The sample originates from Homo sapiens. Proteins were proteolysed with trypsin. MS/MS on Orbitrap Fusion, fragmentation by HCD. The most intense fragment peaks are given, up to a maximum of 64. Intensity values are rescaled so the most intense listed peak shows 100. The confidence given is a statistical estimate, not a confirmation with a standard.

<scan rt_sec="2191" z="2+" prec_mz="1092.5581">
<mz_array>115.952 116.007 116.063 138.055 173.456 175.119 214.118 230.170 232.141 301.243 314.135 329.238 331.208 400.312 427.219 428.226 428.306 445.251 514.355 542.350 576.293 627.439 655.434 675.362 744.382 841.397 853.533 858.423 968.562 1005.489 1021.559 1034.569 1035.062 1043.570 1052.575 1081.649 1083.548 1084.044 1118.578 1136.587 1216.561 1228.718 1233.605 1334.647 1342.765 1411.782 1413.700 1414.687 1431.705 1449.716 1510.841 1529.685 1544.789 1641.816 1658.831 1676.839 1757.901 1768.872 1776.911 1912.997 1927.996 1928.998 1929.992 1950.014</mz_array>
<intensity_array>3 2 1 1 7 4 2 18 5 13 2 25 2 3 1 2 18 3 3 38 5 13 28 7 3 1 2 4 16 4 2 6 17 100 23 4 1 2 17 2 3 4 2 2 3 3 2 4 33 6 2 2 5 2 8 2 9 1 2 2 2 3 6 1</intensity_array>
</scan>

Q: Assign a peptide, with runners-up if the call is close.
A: (tmt)-VVNLPTDLFNS(ph)VMNVGR
Assignment confidence: 99%

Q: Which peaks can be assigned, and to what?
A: 1043.57 parent-H3PO4^2+, 542.35 b_3, 1431.71 y_13-H3PO4, 655.43 b_4, 329.24 b_1, 428.31 b_2, 230.17 cleaved tag, 1118.58 y_10-H3PO4, 968.56 b_7, 627.44 a_4, 301.24 a_1, 1757.90 y_16-H3PO4, 1658.83 y_15-H3PO4, 675.36 y_6, 576.29 y_5, 232.14 y_2, 1544.79 y_14-H3PO4, 1228.72 b_9, 1081.65 b_8, 175.12 y_1, 858.42 y_8-H3PO4, 1005.49 y_9-H3PO4, 1342.77 b_10, 445.25 y_4, 744.38 y_7-H3PO4, 1216.56 y_10, 400.31 a_2, 514.36 a_3, 1411.78 b_11-H3PO4, 1084.04 parent-NH3^2+, 1529.69 y_13, 331.21 y_3, 1233.61 y_11-H3PO4, 1510.84 b_12-H3PO4, 853.53 b_6, 428.23 y_4-NH3, 1334.65 y_12-H3PO4, 214.12 VN internal, 314.14 PTD internal, 427.22 LPTD internal, 1083.55 parent-H2O^2+

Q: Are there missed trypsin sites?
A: No.

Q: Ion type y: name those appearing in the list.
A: y1, y2, y3, y4, y5, y6, y10 and y13.

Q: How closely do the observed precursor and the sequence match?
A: +0.2 ppm, based on a calculated m/z of 1092.5579.